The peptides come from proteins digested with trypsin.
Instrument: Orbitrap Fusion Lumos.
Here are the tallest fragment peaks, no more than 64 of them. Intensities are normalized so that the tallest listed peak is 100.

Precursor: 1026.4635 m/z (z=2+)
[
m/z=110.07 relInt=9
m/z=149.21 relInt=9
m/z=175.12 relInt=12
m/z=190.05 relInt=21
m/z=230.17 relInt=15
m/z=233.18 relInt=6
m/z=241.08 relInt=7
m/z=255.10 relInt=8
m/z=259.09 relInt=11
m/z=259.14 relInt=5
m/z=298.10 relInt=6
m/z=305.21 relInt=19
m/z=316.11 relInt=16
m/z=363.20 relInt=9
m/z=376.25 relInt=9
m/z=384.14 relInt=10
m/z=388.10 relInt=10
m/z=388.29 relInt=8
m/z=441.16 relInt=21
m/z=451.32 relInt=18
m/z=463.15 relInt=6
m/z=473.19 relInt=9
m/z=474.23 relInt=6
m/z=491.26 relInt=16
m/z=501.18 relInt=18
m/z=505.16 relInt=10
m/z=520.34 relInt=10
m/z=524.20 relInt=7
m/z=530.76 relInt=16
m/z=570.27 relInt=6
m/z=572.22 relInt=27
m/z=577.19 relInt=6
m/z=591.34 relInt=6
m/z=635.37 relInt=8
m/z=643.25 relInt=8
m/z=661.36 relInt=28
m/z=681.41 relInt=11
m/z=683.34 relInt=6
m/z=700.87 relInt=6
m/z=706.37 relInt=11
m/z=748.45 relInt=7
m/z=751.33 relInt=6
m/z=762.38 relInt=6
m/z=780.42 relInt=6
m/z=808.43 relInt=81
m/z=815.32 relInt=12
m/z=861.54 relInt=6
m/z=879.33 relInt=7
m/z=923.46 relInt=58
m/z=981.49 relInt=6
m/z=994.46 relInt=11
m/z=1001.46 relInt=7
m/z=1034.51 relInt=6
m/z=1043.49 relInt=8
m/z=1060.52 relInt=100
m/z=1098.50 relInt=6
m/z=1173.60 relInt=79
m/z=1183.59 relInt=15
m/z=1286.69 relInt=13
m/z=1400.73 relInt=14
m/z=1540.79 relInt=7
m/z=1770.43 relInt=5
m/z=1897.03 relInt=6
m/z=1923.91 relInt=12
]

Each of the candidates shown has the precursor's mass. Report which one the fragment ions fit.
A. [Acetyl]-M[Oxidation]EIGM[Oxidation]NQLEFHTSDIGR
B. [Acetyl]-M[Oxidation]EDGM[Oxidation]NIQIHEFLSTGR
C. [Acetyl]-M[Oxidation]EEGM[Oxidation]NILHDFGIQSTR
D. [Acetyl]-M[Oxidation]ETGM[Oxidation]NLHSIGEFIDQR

C ([Acetyl]-M[Oxidation]EEGM[Oxidation]NILHDFGIQSTR).

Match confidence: 99%
What each peak is: 110.07 Imm-H, 175.12 y(1), 190.05 b(1), 241.08 internal-EE-H2O, 255.10 b(2)-CH4SO, 259.09 internal-EE, 259.14 y(2)-NH3, 298.10 internal-EEG-H2O, 316.11 internal-EEG, 363.20 y(3), 384.14 b(3)-CH4SO, 441.16 b(4)-CH4SO, 463.15 internal-EEGM[Oxidation], 474.23 y(4)-NH3, 491.26 y(4), 505.16 b(4), 530.76 y(9)²⁺, 661.36 y(6), 700.87 y(12)²⁺, 808.43 y(7), 815.32 b(7)-CH4SO, 879.33 b(7), 923.46 y(8), 994.46 precursor-CH4SO²⁺, 1043.49 y(9)-NH3, 1060.52 y(9), 1173.60 y(10), 1286.69 y(11), 1400.73 y(12), 1540.79 y(14)-CH4SO